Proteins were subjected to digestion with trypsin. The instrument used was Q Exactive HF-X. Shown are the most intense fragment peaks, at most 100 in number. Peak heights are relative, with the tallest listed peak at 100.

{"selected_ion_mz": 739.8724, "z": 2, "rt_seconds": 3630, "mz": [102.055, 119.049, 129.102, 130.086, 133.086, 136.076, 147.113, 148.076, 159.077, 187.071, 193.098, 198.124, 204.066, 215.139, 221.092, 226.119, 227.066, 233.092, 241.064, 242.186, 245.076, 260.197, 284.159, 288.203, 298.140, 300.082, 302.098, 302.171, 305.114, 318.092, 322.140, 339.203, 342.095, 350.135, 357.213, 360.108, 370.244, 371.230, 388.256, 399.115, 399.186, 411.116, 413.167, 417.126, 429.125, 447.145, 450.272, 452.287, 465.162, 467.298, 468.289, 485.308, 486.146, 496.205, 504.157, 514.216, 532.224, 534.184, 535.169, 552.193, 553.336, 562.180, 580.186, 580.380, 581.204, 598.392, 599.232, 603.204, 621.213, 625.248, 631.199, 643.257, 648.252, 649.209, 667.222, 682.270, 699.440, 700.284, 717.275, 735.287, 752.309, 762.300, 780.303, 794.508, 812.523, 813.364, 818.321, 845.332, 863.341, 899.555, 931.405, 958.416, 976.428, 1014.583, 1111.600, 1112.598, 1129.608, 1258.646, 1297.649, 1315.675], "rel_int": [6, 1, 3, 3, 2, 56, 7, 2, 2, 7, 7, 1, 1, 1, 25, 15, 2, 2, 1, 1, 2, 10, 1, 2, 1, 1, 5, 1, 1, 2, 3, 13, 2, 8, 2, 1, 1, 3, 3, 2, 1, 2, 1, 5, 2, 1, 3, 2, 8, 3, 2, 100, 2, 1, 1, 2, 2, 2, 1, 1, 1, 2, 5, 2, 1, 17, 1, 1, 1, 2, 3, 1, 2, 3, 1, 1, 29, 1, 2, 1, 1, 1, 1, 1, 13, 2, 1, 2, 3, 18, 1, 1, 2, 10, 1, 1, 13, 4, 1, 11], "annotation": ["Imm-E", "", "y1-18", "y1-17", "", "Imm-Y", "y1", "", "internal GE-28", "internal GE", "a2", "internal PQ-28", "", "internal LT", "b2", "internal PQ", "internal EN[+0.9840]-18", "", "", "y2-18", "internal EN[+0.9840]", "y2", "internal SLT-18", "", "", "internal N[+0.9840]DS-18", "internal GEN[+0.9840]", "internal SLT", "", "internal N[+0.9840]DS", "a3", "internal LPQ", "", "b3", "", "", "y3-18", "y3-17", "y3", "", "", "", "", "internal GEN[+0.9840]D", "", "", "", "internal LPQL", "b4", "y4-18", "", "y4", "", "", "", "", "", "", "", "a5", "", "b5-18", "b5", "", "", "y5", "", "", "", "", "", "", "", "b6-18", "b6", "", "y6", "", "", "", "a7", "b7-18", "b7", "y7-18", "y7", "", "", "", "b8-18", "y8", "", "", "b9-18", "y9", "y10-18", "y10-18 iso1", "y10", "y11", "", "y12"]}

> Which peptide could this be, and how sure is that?
1. YGEN[+0.9840]DSLTLPQLK 99%

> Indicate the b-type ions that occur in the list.
b2, b3, b4, b5, b6 and b7.